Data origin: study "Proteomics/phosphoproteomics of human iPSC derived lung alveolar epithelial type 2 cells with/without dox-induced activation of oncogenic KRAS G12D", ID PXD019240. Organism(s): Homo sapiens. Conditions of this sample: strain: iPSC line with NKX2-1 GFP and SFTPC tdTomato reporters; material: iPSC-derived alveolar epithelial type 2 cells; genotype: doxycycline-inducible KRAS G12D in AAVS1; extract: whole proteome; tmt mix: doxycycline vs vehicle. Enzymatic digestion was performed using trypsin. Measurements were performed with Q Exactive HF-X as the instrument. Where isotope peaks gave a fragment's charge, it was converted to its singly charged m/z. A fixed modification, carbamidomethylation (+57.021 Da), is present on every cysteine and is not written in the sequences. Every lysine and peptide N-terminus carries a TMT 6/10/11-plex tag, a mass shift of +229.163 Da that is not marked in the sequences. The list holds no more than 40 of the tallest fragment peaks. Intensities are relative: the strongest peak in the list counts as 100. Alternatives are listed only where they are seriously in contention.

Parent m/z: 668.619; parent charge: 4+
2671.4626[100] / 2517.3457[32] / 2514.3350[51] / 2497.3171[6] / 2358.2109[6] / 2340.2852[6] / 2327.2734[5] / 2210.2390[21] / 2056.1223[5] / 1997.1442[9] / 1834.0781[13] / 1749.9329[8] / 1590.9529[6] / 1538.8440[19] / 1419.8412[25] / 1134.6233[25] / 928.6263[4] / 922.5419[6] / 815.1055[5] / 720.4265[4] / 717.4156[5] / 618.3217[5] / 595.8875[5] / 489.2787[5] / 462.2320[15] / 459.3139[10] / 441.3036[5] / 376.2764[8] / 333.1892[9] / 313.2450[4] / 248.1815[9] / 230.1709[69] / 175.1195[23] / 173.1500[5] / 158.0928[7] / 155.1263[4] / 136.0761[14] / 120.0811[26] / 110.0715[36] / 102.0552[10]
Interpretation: DGYKPDVKIEYVDETGR
Assignment confidence: 90%
PTMs: only the fixed ones; Molecular formula: C111[13C]12H194N25[15N]3O37; Bonds covered: 7 of 16; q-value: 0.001; Measured neutral mass: 2670.447 Da
Annotation:
102.0552	immonium E
136.0761	immonium Y
158.0928	y1-NH3
175.1195	y1
230.1709	whole tag
333.1892	y3
462.2320	y4
922.5419	b4
1134.6233	b6
1590.9529	b8
1749.9329	y13
2210.2390	b13
2327.2734	y16
2671.4626	prec